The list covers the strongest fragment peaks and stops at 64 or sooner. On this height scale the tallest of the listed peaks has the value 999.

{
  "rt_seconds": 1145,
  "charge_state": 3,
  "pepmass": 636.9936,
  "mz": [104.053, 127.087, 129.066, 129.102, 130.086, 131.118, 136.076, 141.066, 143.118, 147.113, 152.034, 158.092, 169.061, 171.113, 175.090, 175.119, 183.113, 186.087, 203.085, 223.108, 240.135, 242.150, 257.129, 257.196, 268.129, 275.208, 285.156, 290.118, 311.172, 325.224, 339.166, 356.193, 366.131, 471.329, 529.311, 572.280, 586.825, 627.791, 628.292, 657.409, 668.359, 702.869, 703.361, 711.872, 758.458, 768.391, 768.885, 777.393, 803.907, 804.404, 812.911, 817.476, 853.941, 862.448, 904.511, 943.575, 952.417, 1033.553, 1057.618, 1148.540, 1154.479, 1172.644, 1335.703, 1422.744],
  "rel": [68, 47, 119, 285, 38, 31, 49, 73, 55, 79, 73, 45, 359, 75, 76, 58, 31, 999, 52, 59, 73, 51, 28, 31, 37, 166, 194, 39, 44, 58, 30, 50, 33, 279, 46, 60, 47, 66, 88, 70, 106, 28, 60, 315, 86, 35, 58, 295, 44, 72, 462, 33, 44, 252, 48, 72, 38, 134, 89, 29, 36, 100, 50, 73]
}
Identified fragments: 147.11: y_1, 275.21: y_2, 471.33: y_4, 657.41: y_5, 758.46: y_6, 943.58: y_8, 1057.62: y_9, 529.31: y_9²⁺, 1172.64: y_10, 586.83: y_10²⁺, 1335.70: y_11, 668.36: y_11²⁺, 1422.74: y_12, 711.87: y_12²⁺, 777.39: y_13²⁺, 812.91: y_14²⁺, 862.45: y_15²⁺, 186.09: b_2, 285.16: b_3, 356.19: b_4, 129.10: y_1-H2O, 130.09: y_1-NH3, 257.20: y_2-H2O, 702.87: y_12-H2O²⁺, 703.36: y_12-NH3²⁺, 768.39: y_13-H2O²⁺, 768.89: y_13-NH3²⁺, 803.91: y_14-H2O²⁺, 804.40: y_14-NH3²⁺, 169.06: b_2-NH3, 268.13: b_3-NH3, 339.17: b_4-NH3, 158.09: a_2, 143.12: int(VA-CO), 171.11: int(VA), 175.09: int(AM-CO), 203.09: int(AM), 290.12: int(AMS), 325.22: int(PVK), 366.13: int(SYD), 104.05: M immonium, 136.08: Y immonium
Rank 1: GQVAMSYDNGKTWPVKK, 99%
Elemental formula: C85H133N23O25S
Error: +1.4 ppm
Matched intensity: 81%
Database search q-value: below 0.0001
From protein: exo-alpha-sialidase (Amuc_0625, B2UPI5)
Species: Akkermansia muciniphila
Measured neutral mass: 1907.959 Da

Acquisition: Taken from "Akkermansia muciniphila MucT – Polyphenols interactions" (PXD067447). Sampled organism(s): Akkermansia muciniphila ATCC BAA-835. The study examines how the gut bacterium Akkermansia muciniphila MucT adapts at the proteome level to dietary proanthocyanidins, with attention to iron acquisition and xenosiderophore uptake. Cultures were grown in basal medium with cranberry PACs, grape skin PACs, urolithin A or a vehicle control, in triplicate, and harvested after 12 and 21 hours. Sample conditions: strain: MucT (ATCC BAA-835); material: cells; medium: basal medium; treatment: vehicle control; time: 21 h. The digestion used trypsin. Measured on Orbitrap Exploris 480 (HCD).